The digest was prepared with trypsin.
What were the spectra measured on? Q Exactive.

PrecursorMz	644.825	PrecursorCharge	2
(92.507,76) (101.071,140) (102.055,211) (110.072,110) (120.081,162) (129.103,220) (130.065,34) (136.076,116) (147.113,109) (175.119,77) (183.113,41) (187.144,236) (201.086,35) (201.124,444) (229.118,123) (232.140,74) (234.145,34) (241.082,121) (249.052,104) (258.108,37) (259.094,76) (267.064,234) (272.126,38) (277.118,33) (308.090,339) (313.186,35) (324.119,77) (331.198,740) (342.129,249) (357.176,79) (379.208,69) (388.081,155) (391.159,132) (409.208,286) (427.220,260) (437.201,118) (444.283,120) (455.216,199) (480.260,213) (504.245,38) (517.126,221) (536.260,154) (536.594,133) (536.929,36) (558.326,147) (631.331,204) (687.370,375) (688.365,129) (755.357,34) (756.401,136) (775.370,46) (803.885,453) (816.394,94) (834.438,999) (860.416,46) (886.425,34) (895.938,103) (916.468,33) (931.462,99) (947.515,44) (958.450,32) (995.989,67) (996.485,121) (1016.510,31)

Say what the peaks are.
y7 (834.438), y3 (331.198), y6 (687.370), y7-NH3++ (409.208), a4 (427.220), b3 (342.129), y1-H2O (129.103), E immonium (102.055), b4 (455.216), F immonium (120.081), y5 (558.326), Q immonium (101.071), int. FEN (391.159), b2 (241.082), y4 (444.283), b4-H2O (437.201), y1 (147.113), int. ENL (357.176), b3-H2O (324.119), y8 (947.515), int. IFEN (504.245), y3-H2O (313.186), y2 (234.145), b8 (958.450)

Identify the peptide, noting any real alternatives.
[Gln->pyro-Glu]-QETIFENLPSK (0.99)